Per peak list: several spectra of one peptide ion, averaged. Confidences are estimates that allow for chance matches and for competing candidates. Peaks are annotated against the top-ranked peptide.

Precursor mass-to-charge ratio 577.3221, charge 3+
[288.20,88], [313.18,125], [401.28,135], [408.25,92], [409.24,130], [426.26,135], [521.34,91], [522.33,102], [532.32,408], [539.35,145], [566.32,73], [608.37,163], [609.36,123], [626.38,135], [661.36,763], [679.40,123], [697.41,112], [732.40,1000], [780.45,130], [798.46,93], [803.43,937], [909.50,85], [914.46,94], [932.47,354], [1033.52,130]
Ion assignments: 288.20 is y2, 313.18 is b3, 401.28 is y3, 408.25 is b4-H2O, 409.24 is b4-NH3, 426.26 is b4, 521.34 is b5-H2O, 532.32 is y4, 539.35 is b5, 608.37 is b6-H2O, 609.36 is b6-H2O isotope, 626.38 is b6, 661.36 is y5, 679.40 is b7-H2O, 697.41 is b7, 732.40 is y6, 780.45 is b8-H2O, 798.46 is b8, 803.43 is y7, 914.46 is y8-H2O, 932.47 is y8, 1033.52 is y9
Interpretation: QAILLSATEAAEMILR (almost certain)
Elemental formula: C75H132N20O24S
Calculated mass: 1728.9444 Da
Explained intensity: 96%
Bond coverage: 12 of 15

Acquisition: The sample was sourced from Zea mays. Fragmented using CID.